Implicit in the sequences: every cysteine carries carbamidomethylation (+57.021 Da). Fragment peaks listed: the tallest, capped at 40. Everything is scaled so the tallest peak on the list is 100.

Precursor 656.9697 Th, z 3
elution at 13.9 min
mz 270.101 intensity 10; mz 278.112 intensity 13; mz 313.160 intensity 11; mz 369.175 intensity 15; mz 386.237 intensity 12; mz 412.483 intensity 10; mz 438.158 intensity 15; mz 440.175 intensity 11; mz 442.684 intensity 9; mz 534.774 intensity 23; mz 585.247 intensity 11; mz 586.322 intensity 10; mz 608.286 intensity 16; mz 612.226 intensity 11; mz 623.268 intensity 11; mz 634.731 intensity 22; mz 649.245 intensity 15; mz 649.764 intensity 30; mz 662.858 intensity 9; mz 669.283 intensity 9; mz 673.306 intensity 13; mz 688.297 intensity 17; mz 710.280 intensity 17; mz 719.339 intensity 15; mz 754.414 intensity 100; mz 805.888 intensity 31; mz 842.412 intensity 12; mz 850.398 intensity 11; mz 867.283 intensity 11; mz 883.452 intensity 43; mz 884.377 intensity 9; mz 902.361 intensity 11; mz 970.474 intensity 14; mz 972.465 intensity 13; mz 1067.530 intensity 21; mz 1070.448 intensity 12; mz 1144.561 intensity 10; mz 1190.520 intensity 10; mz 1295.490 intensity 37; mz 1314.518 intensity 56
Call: ESAAPETSEPSEPAAEPAAK
Est. probability: 90%
Modifications: none | Precursor mass error: -4.4 ppm | Bond coverage: 8 of 19 | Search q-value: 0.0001 | Protein: Uncharacterized protein (PDIGIT_LOCUS7175, A0A9W4UFV2) | Residues: 1260-1279 | Precursor neutral mass: 1967.887 Da
Annotation:
internal AAPE: 369.175
y4: 386.237
b6: 585.247
y6: 586.322
y8: 754.414
y16^2+: 805.888
y9: 883.452
b9-H2O: 884.377
b9: 902.361
y10: 970.474
y11: 1067.530

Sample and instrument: Species sampled: Periconia digitata. Recorded for this sample: strain: Y3 (CNCM I-4278); material: mycelium. Digestion enzyme: trypsin. Instrument | timsTOF Pro.